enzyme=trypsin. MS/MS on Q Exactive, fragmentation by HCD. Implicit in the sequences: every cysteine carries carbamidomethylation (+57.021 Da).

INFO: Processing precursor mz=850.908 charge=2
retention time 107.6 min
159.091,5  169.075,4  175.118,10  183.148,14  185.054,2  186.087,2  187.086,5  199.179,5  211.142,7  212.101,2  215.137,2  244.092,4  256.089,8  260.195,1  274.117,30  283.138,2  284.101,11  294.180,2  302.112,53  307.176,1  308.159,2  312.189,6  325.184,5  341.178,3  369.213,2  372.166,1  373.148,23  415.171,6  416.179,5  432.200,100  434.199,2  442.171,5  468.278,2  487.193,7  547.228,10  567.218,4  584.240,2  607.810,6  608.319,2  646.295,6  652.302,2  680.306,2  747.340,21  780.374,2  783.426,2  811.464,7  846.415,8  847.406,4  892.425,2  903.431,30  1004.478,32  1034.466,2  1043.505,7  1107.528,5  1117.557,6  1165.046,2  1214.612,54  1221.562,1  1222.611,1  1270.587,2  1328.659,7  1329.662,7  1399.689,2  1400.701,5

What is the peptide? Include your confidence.
DWANPITGVTVDPCR
Conf.: high
Alternatives: none close

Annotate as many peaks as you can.
y1 175.118 | y3 432.200 | y4 547.228 | y5 646.295 | y6 747.340 | y7 846.415 | y8 903.431 | y9 1004.478 | y10 1117.557 | y11 1214.612 | y11++ 607.810 | y12 1328.659 | y13 1399.689 | b2 302.112 | b3 373.148 | b4 487.193 | b5 584.240 | y3-NH3 415.171 | b2-H2O 284.101 | b5-NH3 567.218 | b6-NH3 680.306 | a2 274.117 | internal PI-CO 183.148 | internal AN 186.087 | internal PI 211.142 | internal NP 212.101 | internal IT 215.137 | internal ANP 283.138 | internal PIT-H2O 294.180 | internal PIT 312.189 | internal NPI 325.184 | internal PITG 369.213 | internal WAN 372.166 | internal PITGV 468.278 | immonium W 159.091 | y12 isotope 1329.662

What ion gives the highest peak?
m/z 432.200 = y3; the last 3 residues (PCR), charge 1+.

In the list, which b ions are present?
b2, b3, b4 and b5.

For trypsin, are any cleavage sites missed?
Missed cleavages: none.